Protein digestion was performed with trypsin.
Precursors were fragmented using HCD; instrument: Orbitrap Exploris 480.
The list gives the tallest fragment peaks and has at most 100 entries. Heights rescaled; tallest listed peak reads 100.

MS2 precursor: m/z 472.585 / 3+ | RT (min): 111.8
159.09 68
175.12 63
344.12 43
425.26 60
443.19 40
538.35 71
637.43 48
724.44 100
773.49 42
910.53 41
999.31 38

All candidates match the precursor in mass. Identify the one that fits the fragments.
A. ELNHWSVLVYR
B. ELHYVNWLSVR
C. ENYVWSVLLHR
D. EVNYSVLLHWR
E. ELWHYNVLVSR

Answer C: ENYVWSVLLHR. Compare the matched b and y ions: 1 for A, 1 for B, 6 for C, 2 for D and 1 for E.

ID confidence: 99%
Fragment annotation:
* 724.44 = y6
* 538.35 = y4
* 159.09 = imm W
* 175.12 = y1
* 425.26 = y3
* 637.43 = y5
* 910.53 = y7